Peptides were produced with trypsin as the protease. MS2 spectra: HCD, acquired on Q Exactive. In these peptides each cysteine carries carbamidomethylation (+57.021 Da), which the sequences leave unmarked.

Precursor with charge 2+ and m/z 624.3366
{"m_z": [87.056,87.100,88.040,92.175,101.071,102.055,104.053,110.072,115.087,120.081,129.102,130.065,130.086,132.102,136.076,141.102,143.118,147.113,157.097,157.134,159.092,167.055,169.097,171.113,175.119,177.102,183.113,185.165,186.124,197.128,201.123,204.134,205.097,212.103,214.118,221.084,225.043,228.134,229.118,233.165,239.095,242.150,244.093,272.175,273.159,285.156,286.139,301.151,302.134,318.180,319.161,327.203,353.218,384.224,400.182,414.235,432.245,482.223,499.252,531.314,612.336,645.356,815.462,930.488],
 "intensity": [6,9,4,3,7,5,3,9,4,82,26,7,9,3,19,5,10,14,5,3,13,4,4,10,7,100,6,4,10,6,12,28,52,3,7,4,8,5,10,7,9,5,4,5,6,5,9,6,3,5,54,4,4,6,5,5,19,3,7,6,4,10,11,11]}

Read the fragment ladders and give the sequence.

The uncharged mass of the precursor at m/z 624.3366 (2+) is 1246.659 Da.

In the y series, reading runs from the C-terminus and begins at water plus a proton (19.018):
y1 147.113: +128.095 = K
y2 204.134: +57.021 = G
y3 319.161: +115.027 = a mass that would fit D
y4 432.245: +113.084 = L/I
y5 531.314: +99.069 = V
y6 645.356: +114.042 = N
y8 815.462: +170.106 = perhaps A + V, or G + L/I (order unknown)
y9 930.488: +115.026 = D
MH+ - last y ion: 317.18 = an unassigned stretch

b series, read from the N-terminus, starting from a proton (1.007):
b2 205.097: +204.090 = perhaps F + G (order unknown)
b3 318.180: +113.083 = L/I

Sequence with mass gaps: {204.090}LD{170.106}NVL{115.027}GK. L = Leu or Ile.

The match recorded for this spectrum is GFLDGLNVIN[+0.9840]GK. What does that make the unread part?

GF weighs 204.090, for the gap of 204.090.
GL weighs 170.106, for the gap of 170.106.
N[+0.9840] weighs 115.027, for the gap of 115.027.
The peptide's calculated mass is 1246.656 Da.

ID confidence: 99%
Peak assignments: 147.113 is y1; 204.134 is y2; 319.161 is y3; 432.245 is y4; 531.314 is y5; 645.356 is y6; 815.462 is y8; 930.488 is y9; 205.097 is b2; 318.180 is b3; 129.102 is y1-H2O; 130.086 is y1-NH3; 186.124 is y2-H2O; 301.151 is y3-H2O; 302.134 is y3-NH3; 414.235 is y4-H2O; 177.102 is a2; 143.118 is int GL-CO; 171.113 is int GL; 201.123 is int LD-CO; 214.118 is int NV; 228.134 is int LN; 229.118 is int LD; 285.156 is int GLN; 286.139 is int LDG; 327.203 is int LNV; 384.224 is int GLNV; 400.182 is int DGLN; 87.056 is Imm-N; 88.040 is Imm-D; 120.081 is Imm-F